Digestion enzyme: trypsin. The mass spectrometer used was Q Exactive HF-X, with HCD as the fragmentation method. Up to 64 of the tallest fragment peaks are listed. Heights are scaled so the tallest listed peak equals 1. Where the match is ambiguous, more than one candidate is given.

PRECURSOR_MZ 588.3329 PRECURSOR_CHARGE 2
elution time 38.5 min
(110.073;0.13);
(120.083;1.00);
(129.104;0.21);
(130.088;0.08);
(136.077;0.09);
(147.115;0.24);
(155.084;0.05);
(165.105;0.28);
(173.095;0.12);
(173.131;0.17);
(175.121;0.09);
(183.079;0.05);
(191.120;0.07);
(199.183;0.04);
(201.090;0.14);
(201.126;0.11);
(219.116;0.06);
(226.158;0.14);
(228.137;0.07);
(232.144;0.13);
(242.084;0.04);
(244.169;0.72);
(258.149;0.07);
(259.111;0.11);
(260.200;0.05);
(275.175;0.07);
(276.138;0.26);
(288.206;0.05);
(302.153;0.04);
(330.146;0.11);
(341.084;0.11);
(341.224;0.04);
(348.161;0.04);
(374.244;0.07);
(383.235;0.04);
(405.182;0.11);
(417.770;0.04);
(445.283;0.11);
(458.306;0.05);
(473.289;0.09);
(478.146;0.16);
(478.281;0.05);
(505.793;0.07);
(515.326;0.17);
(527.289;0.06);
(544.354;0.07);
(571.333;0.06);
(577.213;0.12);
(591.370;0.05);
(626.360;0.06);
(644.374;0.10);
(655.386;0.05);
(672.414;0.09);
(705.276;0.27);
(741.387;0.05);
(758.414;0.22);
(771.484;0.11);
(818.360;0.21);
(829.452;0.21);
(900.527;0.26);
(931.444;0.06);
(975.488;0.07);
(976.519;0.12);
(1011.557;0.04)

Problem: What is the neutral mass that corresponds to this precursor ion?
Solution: 1174.651 Da, which is the difference m/z − 1.00728 multiplied by 2.

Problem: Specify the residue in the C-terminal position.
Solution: Lysine (K)

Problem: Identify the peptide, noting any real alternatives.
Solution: FQEVQVAVQK
Est. probability: 0.99
Other possibilities: none

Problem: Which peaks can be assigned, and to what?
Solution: y_1+ at 147.115; y_2+ at 275.175; y_3+ at 374.244; y_4+ at 445.283; y_5+ at 544.354; y_6+ at 672.414; y_7+ at 771.484; y_8+ at 900.527; b_2+ at 276.138; b_3+ at 405.182; y_1-H2O+ at 129.104; y_1-NH3+ at 130.088; y_2-NH3+ at 258.149; y_6-NH3+ at 655.386; y_9-NH3+ at 1011.557; y_9-H2O++ at 505.793; b_2-NH3+ at 259.111; imm(F) at 120.083
Likely also present: EAFANEGPTLK [z=2] - b_2+ at 201.090; y_2+ at 260.200; b_3+ at 348.161; y_4+ at 458.306; y_5+ at 515.326; y_6+ at 644.374; y_7+ at 758.414; y_8+ at 829.452; y_9+ at 976.519